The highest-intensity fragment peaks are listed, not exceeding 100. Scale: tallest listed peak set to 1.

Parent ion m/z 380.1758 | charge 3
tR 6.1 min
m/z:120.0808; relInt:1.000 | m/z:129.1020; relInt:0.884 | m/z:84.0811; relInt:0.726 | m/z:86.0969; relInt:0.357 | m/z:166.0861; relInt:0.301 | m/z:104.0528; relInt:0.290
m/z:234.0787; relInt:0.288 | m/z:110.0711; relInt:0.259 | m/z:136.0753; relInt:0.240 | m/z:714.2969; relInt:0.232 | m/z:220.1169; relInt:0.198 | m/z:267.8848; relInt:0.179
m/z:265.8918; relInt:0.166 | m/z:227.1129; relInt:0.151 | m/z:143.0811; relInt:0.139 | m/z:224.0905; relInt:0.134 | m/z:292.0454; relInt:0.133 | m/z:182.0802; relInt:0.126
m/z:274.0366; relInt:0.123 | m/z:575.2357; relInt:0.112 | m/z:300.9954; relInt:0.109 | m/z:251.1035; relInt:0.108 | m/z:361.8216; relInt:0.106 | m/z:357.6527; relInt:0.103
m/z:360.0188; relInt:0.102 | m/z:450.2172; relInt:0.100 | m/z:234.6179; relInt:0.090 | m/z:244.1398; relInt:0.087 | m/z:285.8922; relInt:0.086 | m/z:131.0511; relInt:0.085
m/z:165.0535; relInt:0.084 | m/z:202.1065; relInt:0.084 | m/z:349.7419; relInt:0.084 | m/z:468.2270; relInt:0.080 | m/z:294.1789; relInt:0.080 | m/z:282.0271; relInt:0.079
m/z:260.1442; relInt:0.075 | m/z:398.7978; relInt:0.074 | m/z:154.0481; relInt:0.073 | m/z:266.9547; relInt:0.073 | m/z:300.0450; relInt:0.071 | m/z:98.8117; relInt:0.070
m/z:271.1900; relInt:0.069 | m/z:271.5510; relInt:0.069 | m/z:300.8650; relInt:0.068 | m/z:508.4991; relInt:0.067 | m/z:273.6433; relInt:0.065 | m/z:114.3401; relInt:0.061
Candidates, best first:
  SRHSMDMKF [99%]
Calculated monoisotopic mass: 1137.5059 Da
Matched intensity: 42%
Source protein: Endothelial PAS domain-containing protein 1 (EPAS1, Q99814)
Position in protein: 246-254
Observed mass: 1137.506 Da
Residues whose order the peaks leave open: S1-R2, H3-S4, M5-D6
Fragment matches: imm F 120.0808, imm K-NH3 84.0811, y(1) 166.0861, imm M 104.0528, imm H 110.0711, b(6) 714.2969, b(2)-NH3 227.1129, b(6)++ 357.6527, b(4)-H2O 450.2172, b(4)++ 234.6179, b(2) 244.1398, b(4) 468.2270, y(2) 294.1789

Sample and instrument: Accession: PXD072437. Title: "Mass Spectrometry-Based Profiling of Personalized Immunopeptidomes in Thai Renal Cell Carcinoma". The sample originates from Homo sapiens. The sample: material: kidney tumour tissue; clinical group: renal cell carcinoma; extract: HLA class I immunopeptides (W6/32 immunoprecipitation); fraction: 2. Enzyme: none (no digestion step). The mass spectrometer was Q Exactive HF.